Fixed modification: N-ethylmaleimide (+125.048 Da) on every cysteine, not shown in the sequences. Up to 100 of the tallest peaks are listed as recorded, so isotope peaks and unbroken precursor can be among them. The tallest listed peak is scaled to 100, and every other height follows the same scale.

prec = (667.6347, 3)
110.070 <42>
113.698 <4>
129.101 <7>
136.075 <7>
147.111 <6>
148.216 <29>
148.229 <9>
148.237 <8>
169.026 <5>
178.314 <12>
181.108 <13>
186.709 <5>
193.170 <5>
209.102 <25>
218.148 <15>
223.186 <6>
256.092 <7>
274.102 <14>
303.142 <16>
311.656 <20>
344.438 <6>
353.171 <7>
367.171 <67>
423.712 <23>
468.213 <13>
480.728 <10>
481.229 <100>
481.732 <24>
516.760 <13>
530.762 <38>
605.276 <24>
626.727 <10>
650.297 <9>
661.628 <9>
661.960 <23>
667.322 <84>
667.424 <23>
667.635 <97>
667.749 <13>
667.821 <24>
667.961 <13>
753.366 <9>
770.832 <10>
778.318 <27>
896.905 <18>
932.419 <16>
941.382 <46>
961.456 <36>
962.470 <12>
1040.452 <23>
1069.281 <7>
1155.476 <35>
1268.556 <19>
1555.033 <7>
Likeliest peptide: HASTAHQLDVYSDDQDAK 99%
PTMs: none
Chemical formula: C83H125N25O33
Calculated mass: 1999.8872 Da
Precursor error: -2.4 ppm
Explained intensity: 68%
Bonds covered: 12 of 17
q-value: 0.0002
Residues the ladder does not order: S3-A5, S12-D14, Q15-D16
Marked peaks:
147.111: y1 +K
218.148: y2 +A
778.318: y7
941.382: y8 +Y
1040.452: y9 +V
1155.476: y10 +D
1268.556: y11 +L
896.905: y16^2
932.419: y17^2 +A
209.102: b2 +HA
468.213: b5 +STA
605.276: b6 +H
303.142: b6^2
367.171: b7^2 +Q
423.712: b8^2 +L
961.456: b9 +D
481.229: b9^2
530.762: b10^2 +V
770.832: b14^2
129.101: y1-18
181.108: a2
661.628: precursor-18^3
661.960: precursor-17^3
667.635: precursor^3
110.070: H immonium
136.075: Y immonium
481.732: b9^2+i

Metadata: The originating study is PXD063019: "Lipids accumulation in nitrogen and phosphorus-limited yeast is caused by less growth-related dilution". Species listed for the study: Yarrowia lipolytica and Rhodotorula toruloides. Sample details: strain: IFO0880; material: cells; method: label-free data-dependent acquisition, Orbitrap Fusion Lumos. Digest: trypsin. Ions fragmented via HCD.